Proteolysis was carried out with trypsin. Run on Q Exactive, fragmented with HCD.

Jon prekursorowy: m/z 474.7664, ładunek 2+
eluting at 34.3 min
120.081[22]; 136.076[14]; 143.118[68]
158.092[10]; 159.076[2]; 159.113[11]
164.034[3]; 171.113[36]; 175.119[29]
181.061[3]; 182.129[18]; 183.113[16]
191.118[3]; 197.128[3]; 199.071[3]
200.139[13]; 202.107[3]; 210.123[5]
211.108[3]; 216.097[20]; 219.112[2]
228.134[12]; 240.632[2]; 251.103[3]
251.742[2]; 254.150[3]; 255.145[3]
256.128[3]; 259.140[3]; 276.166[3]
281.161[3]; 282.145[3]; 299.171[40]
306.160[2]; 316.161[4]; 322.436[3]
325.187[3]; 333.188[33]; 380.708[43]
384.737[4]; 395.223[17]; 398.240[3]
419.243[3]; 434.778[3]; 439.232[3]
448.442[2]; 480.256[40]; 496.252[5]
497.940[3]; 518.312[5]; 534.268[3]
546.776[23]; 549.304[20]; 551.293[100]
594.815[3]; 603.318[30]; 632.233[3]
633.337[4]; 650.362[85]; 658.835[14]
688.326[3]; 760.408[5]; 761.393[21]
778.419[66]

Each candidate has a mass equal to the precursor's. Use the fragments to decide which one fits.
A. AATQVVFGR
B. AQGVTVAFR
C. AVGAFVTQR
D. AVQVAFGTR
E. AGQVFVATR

AVQVAFGTR (D). Ion types: b and y; matched: 1 for A, 1 for B, 6 for C, 11 for D and 2 for E.

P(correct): 99%
What each peak is:
  120.081 F immonium
  143.118 a2
  158.092 y1-NH3
  159.076 int GT
  171.113 b2
  175.119 y1
  191.118 int AF-CO
  200.139 int VQ-CO
  219.112 int AF
  228.134 int VQ
  240.632 y4++
  259.140 y2-NH3
  276.166 y2
  281.161 b3-H2O
  282.145 b3-NH3
  299.171 b3
  316.161 y3-NH3
  333.188 y3
  380.708 y7-H2O++
  398.240 b4
  480.256 y4
  534.268 y5-NH3
  551.293 y5
  633.337 y6-NH3
  650.362 y6
  760.408 y7-H2O
  761.393 y7-NH3
  778.419 y7